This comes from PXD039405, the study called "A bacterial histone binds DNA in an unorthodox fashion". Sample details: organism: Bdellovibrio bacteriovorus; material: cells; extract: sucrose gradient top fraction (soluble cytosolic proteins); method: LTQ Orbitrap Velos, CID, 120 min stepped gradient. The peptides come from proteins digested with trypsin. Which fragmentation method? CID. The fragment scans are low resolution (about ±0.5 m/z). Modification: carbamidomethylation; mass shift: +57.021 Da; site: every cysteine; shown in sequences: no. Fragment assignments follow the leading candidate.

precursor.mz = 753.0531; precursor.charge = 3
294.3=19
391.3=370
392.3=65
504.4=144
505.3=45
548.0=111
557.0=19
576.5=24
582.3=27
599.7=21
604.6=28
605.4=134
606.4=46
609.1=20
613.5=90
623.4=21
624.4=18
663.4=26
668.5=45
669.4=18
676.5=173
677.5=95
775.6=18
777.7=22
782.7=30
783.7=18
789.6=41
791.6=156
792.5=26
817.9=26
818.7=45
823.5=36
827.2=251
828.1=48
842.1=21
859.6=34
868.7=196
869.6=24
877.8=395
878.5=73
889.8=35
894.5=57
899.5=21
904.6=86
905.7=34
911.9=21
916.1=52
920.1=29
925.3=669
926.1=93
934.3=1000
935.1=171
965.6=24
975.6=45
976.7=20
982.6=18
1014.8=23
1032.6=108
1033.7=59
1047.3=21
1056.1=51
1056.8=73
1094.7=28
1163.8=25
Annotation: 294.3 y2 +FK, 391.3 y3 +P, 504.4 y4 +I, 605.4 y5 +T, 676.5 y6 +A, 789.6 y7 +I, 904.6 y8 +D, 975.6 y9 +A, 1032.6 y10 +G, 1163.8 y11 +M, 823.5 b7, 894.5 b8 +A, 965.6 b9 +A, 1094.7 b10 +E, 548.0 b10^2, 613.5 b11^2 +M, 791.6 b15^2, 827.2 b16^2 +A, 877.8 b17^2 +T, 934.3 b18^2 +I, 1056.1 b20^2 +PF, 868.7 b17-H2O^2, 925.3 b18-H2O^2, 392.3 y3 iso1, 505.3 y4 iso1, 606.4 y5 iso1, 905.7 y8 iso1, 976.7 y9 iso1, 1033.7 y10 iso1
Interpretation: SPM[Oxidation]HIQLAAEMGADIATIPFK
Conf.: 0.70
Alternatives: SPM[Oxidation]HIQIAAEMGADIATIPFK 0.30
Mass alone cannot separate the I and L versions.